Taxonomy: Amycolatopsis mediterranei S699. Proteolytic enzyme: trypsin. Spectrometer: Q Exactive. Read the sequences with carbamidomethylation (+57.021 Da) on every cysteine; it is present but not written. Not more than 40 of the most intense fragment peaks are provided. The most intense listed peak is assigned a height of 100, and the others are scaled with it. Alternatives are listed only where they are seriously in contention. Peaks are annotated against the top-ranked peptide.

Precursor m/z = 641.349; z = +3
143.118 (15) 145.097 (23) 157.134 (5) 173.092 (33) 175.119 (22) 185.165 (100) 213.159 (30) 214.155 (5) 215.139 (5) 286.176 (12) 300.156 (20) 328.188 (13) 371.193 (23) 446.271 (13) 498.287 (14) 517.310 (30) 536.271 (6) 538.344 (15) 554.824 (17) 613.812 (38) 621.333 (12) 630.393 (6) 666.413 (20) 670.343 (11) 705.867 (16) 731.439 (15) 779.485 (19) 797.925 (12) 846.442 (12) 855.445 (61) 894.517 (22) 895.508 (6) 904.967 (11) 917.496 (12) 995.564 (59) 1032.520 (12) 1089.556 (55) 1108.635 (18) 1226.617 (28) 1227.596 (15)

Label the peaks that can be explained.
y1 +R = 175.119, y4 +TGL = 446.271, y5 +A = 517.310, y6 +I = 630.393, y7 +T = 731.439, y9 +AD = 917.496, y10 +D = 1032.520, y11 +G = 1089.556, y12 +H = 1226.617, y12²⁺ = 613.812, y13²⁺ +L = 670.343, y14²⁺ +A = 705.867, y16²⁺ +AL = 797.925, y17²⁺ +D = 855.445, y18²⁺ +V = 904.967, b2 +LV = 213.159, b3 +D = 328.188, y11-H2O²⁺ = 536.271, y17-H2O²⁺ = 846.442, a2 = 185.165, AT-CO internal = 145.097, AT internal = 173.092, TI internal = 215.139, TIA internal = 286.176, DAL internal = 300.156, DALA internal = 371.193

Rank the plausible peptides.
LVDALALHGDADTIATGLR
Chance of being right: 0.99

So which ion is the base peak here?
m/z 185.165 = a2; the first 2 residues (LV), charge 1+, minus CO.